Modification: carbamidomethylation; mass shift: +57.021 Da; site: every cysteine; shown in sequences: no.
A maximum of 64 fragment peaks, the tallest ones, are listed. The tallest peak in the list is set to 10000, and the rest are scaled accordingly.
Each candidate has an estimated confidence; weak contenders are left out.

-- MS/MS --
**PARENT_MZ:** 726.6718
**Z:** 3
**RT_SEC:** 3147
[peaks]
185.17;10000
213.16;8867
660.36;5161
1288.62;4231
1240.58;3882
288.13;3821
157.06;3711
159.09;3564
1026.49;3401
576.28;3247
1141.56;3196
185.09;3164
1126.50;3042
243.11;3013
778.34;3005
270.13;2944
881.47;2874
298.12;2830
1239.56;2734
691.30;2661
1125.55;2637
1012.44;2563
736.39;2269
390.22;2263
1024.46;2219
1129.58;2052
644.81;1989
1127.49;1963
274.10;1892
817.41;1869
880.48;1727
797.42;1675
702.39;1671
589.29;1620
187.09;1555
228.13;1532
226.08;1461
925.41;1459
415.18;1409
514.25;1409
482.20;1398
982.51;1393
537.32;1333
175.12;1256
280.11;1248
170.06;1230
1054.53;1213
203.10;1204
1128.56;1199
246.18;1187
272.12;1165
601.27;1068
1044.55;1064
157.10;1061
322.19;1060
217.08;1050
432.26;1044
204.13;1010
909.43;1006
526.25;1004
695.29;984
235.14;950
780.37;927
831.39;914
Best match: EWTTTDGVYVNDHPMWVK
Probability correct: 0.90
Mods: none
Molecular formula: C99H140N24O30S
Matched intensity: 27%
Cleavages seen: 8 of 17
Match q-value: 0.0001
Neutral mass: 2176.994 Da
Residues whose order the peaks leave open: E1-T5, D6-V8, N11-D12, P14-M15, V17-K18
Assigned peaks: [(159.09, "W immonium"), (246.18, "y2"), (272.12, "DGV internal"), (274.10, "TDG internal"), (288.13, "a2"), (298.12, "b2-H2O"), (415.18, "PMW internal"), (432.26, "y3"), (514.25, "PMWV internal"), (601.27, "b5-H2O"), (644.81, "y10++"), (660.36, "y5"), (780.37, "y13++"), (797.42, "y6"), (1026.49, "y8"), (1125.55, "y9"), (1288.62, "y10")]

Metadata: Protein digestion was performed with trypsin. Fragmentation was done with HCD.